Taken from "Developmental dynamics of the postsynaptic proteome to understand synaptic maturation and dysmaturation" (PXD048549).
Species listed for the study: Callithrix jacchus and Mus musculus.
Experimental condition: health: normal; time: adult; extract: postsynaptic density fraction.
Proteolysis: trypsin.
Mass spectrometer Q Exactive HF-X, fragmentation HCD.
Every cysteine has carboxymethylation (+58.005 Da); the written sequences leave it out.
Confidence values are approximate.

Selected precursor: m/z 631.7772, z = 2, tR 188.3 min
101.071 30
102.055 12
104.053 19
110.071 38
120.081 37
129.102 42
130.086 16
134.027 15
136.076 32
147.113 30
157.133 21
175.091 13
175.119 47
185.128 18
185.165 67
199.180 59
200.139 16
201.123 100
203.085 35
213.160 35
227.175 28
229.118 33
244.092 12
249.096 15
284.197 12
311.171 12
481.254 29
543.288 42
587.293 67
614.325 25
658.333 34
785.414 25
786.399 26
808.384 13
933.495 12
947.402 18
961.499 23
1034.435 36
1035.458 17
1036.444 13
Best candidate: DLSCQAPWER (secure)
Modifications: only the fixed ones
Elemental formula: C53H79N15O19S
Theoretical neutral mass: 1261.5397 Da
Share of listed intensity explained: 32%
Bonds covered: 5 of 9
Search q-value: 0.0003
Source protein: Leucine rich repeat containing 7 (LRRC7, F7GW34)
Residues: 542-551
Order not shown by the fragments: D1-L2, C4-Q5, P7-E9
Ions assigned: 101.071: imm. Q; 102.055: imm. E; 175.119: y1; 201.123: a2; 229.118: b2; 587.293: y4; 658.333: y5; 947.402: y7; 1034.435: y8